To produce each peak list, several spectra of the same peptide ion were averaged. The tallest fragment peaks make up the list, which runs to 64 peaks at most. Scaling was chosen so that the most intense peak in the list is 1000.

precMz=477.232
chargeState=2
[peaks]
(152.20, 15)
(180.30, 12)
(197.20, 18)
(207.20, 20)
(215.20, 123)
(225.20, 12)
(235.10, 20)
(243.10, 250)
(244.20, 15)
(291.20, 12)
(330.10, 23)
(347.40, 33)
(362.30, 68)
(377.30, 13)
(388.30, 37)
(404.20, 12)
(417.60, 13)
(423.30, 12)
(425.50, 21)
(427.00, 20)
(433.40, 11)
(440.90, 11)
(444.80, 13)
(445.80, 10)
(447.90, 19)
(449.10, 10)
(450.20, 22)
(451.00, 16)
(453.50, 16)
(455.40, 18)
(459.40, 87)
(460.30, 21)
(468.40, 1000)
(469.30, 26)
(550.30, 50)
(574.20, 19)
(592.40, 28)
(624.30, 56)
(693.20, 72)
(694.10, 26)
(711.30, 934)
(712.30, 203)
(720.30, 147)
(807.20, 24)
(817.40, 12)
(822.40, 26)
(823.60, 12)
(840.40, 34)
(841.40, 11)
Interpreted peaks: {"y4": 362.30, "y6": 624.30, "y7": 711.30, "y8": 840.40, "b2": 243.10, "b3": 330.10, "b5": 592.40, "b7": 720.30, "b8": 807.20, "y8-H2O": 822.40, "a2": 215.20, "p-H2O²⁺": 468.40, "y7 iso1": 712.30, "y8-H2O iso1": 823.60, "y8 iso1": 841.40}
Suggested sequence: LESFDAGSK
Conf.: 99%
Modifications: none
Backbone bonds with an ion: 6 of 8
From protein: Large ribosomal subunit protein bL12m (mrpl12, Q9USJ9)
Protein positions: 110-118
Organism: Schizosaccharomyces pombe
Stretches of unproven order: F4-D5, A6-G7

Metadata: The sample comes from Schizosaccharomyces pombe. Fragmentation method: CID. MS2 resolution: low (0.5 m/z tolerance).